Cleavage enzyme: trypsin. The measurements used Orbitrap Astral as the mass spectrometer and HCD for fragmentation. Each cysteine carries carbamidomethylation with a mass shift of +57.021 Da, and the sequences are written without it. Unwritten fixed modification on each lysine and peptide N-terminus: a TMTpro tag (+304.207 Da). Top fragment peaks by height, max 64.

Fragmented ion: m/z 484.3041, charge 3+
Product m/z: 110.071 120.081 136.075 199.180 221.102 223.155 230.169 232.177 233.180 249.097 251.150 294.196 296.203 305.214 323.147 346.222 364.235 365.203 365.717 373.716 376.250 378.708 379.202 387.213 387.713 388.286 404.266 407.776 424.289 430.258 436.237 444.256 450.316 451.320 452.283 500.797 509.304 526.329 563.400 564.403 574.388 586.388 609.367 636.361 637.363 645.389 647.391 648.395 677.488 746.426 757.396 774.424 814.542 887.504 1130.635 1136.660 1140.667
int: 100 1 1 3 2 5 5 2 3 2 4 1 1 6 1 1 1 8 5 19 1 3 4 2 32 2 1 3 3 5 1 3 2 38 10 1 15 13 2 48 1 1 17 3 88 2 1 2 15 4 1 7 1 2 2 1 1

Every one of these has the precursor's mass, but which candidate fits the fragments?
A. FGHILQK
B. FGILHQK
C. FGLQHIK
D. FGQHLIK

D = FGQHLIK. How many b and y ions match? 4 for A, 4 for B, 7 for C and 13 for D.

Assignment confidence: secure
Peak assignments: y1 451.320, y2 564.403, y3 677.488, y4 814.542, y4^2 407.776, b1 452.283, b2 509.304, b3 637.363, b4 774.424, b4^2 387.713, b5 887.504, b5^2 444.256, b6^2 500.797, b4-17 757.396, b4-18^2 378.708, b4-17^2 379.202, a1 424.289, a3 609.367, a4 746.426, HL-28 internal 223.155, HL internal 251.150, GQH internal 323.147, HLI internal 364.235, H immonium 110.071, F immonium 120.081, intact tag 305.214